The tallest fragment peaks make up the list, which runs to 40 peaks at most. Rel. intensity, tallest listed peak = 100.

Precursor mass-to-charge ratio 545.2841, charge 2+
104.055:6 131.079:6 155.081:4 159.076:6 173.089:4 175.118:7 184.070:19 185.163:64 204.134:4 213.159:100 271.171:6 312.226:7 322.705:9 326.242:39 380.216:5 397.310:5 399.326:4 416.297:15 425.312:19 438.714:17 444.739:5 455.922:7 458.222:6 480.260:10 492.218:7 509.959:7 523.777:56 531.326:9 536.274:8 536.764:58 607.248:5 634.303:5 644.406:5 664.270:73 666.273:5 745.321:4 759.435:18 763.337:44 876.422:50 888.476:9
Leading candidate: [Carbamyl]-SAEDLDKLR (90%)
Modifications: carbamylation on the N-terminus; Chemical formula: C44H76N14O18; Calculated mass: 1088.5462 Da; Bonds covered: 7 of 8; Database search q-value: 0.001
Assignments:
536.764: parent-NH3^2
184.070: b2-H2O
759.435: y6
416.297: y3
480.260: y8^2
322.705: y5^2
531.326: y4
888.476: y7
536.274: parent-H2O^2
175.118: y1
458.222: b8^2
271.171: y2-NH3
380.216: y6^2
644.406: y5
444.739: y7^2

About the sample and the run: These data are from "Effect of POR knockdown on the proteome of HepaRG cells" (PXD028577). Sample from Homo sapiens. Sample conditions: strain: HepaRG; material: differentiated HepaRG cells; genotype: vector control. The protease here was trypsin. These spectra were measured on 6550 iFunnel Q-TOF LC/MS.